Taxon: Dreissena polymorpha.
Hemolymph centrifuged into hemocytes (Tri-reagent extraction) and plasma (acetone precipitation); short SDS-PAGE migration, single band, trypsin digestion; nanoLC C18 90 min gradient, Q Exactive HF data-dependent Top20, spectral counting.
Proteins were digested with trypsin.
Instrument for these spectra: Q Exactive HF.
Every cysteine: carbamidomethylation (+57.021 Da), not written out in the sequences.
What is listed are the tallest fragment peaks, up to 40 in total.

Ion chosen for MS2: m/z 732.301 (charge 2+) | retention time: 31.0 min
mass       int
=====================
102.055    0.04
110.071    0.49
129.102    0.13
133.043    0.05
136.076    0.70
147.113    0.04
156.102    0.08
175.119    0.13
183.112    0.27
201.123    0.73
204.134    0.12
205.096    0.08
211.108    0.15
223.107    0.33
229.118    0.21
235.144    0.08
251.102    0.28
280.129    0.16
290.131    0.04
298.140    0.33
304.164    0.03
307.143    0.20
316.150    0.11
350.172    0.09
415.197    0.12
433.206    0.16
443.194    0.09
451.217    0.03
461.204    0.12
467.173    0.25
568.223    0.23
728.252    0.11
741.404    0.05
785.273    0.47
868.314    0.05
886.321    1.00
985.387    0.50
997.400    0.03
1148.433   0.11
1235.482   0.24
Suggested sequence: EVSYVTSCACCK
ID confidence: 99%
Formula: C58H94N16O22S3
Explained intensity: 72%
Taxon: Dreissena polymorpha
Neutral mass: 1462.587 Da
Residues the ladder does not order: E1-V2, S7-A9
Peak labels: y_1 147.113, y_2 307.143, y_3 467.173, y_6 785.273, y_7 886.321, y_8 985.387, y_10 1235.482, b_2 229.118, b_3 316.150, y_1-H2O 129.102, y_7-H2O 868.314, b_2-H2O 211.108, b_3-H2O 298.140, b_4-H2O 461.204, a_1 102.055, a_2 201.123, internal-SY-CO 223.107, internal-SY 251.102, internal-VSY 350.172, internal-SYVT 451.217, imm C(cam) 133.043, imm Y 136.076